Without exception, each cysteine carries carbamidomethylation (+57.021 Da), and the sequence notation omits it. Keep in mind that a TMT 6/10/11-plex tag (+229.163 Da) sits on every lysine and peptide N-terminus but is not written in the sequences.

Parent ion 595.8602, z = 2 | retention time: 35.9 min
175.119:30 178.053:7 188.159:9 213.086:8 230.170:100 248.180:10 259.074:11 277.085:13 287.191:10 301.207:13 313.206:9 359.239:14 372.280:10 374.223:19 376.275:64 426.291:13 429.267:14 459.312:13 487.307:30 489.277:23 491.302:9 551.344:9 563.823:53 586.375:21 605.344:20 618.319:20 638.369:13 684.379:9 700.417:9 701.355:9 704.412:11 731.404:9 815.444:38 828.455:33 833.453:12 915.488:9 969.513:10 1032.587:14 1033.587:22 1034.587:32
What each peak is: 230.170 [intact tag]; 287.191 [b1]; 374.223 [b2]; 376.275 [y1]; 459.312 [a3]; 487.307 [b3]; 491.302 [y2]; 586.375 [b4]; 605.344 [y3]; 700.417 [b5]; 704.412 [y4]; 815.444 [b6]
Proposed peptide: GSLVNDK
Certainty: 99%
Modified residues: only the fixed ones
Chemical formula: C46[13C]8H93N11[15N]2O16
Precursor error: -1.2 ppm
Matched intensity: 44%
Bonds covered: 6 of 6
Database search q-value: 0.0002
Observed mass: 1189.706 Da
Residues whose order the peaks leave open: none

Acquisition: Cleavage enzyme: trypsin.